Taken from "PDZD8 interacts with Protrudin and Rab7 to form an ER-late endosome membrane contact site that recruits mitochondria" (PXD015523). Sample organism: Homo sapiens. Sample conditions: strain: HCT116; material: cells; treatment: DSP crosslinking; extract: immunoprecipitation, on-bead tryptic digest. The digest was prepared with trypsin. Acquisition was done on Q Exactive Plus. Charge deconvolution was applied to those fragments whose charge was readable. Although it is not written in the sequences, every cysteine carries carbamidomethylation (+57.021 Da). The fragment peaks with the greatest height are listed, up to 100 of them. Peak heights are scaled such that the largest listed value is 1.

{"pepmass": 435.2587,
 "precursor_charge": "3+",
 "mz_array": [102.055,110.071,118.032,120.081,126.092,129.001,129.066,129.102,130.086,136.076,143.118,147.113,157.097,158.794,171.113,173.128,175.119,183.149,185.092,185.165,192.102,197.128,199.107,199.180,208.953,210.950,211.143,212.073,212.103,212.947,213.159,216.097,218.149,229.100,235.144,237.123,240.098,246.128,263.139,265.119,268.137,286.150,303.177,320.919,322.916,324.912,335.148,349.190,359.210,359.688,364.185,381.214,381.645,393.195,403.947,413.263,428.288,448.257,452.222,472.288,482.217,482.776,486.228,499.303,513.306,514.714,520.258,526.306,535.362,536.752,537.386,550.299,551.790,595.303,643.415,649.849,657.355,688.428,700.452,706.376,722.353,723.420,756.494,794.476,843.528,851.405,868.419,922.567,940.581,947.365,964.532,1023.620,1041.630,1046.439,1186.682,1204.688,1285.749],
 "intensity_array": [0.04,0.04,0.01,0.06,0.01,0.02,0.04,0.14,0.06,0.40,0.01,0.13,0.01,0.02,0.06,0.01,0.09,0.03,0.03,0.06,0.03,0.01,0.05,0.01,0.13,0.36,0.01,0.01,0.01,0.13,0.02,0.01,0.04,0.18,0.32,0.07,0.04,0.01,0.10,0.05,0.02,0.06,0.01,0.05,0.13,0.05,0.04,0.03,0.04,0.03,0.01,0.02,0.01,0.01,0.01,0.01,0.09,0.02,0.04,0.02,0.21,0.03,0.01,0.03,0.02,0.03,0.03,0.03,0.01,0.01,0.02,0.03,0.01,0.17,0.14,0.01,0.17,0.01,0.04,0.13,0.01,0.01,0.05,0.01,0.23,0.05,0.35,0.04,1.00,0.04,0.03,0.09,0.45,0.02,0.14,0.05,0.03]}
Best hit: VYTPSISKPLAK
Reliability: 99%
Mods: none; Formula: C61H102N14O17; Calculated mass: 1302.7547 Da; Explained intensity: 52%; From protein: Threonylcarbamoyladenosine tRNA methylthiotransferase (CDKAL1, Q5VV42); Location: 497-508; Taxon: Homo sapiens; Precursor neutral mass: 1302.754 Da
Annotation:
129.102  y1-H2O
130.086  y1-NH3
136.076  immonium Y
147.113  y1
157.097  internal PS-CO
171.113  internal TP-CO
183.149  internal PL-CO
185.092  internal PS
199.107  internal TP
211.143  internal PL
218.149  y2
235.144  a2
237.123  internal YT-CO
263.139  b2
265.119  internal YT
364.185  b3
413.263  y8-H2O^2
428.288  y4
513.306  internal PSISK
643.415  y6
756.494  y7
843.528  y8
922.567  y9-H2O
940.581  y9
1023.620  y10-H2O
1041.630  y10
1186.682  y11-H2O
1204.688  y11